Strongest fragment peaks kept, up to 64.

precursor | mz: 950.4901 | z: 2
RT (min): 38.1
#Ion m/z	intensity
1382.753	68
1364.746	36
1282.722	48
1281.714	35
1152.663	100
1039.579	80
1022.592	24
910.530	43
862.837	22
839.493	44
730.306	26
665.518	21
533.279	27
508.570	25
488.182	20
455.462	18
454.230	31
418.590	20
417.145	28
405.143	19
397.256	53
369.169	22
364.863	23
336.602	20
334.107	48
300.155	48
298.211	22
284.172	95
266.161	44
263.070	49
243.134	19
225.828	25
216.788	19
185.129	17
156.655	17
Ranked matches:
1. LADM[Oxidation]ATEIEASELLLHK (very strong)
Formula: C82H138N20O29S; Intensity explained: 72%; Bonds covered: 10 of 16; Protein: Cyclohex-1-ene-1-carbonyl-CoA dehydrogenase (Fjoh_1932, A5FIK9); Neutral mass: 1898.966 Da
Labelled peaks:
m/z 185.129: b_2
m/z 243.134: int(EI)
m/z 263.070: int(DM[Oxidation])
m/z 266.161: y_2-18
m/z 284.172: y_2
m/z 300.155: b_3
m/z 334.107: int(ADM[Oxidation])
m/z 397.256: y_3
m/z 405.143: int(ADM[Oxidation]A)
m/z 454.230: b_5-64
m/z 730.306: b_7-18
m/z 839.493: y_7
m/z 910.530: y_8
m/z 1039.579: y_9
m/z 1152.663: y_10
m/z 1281.714: y_11
m/z 1282.722: y_11 13C
m/z 1364.746: y_12-18
m/z 1382.753: y_12

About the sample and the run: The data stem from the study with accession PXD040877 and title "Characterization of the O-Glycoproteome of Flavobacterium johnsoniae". The sample was prepared from Flavobacterium johnsoniae UW101. Sample conditions: strain: UW101; extract: SDS-PAGE gel bands, trypsin digest. For digestion, trypsin was used. The instrument in this experiment was Orbitrap Fusion Lumos.